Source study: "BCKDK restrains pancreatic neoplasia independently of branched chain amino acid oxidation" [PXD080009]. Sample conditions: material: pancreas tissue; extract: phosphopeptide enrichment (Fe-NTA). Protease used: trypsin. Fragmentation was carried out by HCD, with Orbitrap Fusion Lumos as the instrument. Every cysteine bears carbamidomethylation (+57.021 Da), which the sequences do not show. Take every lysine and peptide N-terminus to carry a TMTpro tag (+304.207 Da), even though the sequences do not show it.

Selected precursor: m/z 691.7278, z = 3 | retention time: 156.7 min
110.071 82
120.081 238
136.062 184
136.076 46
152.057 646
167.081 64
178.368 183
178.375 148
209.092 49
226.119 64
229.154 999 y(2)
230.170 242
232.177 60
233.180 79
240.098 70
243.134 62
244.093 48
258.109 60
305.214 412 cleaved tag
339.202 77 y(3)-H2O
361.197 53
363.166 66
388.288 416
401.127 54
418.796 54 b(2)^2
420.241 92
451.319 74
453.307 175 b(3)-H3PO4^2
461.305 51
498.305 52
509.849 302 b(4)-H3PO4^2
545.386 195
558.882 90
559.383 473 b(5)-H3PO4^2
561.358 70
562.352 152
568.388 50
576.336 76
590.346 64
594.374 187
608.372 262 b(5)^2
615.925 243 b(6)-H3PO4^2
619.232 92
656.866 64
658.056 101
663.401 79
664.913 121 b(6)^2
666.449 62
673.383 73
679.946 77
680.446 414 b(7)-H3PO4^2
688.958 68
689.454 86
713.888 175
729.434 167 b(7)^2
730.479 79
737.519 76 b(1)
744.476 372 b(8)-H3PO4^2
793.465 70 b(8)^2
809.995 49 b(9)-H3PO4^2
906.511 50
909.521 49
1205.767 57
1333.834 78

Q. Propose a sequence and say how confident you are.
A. KVS[Phospho]LVLEQMQPL, probability 99%

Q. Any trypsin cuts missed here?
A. The enzyme failed to cut after K1, giving a count of 1.

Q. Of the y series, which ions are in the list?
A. y2.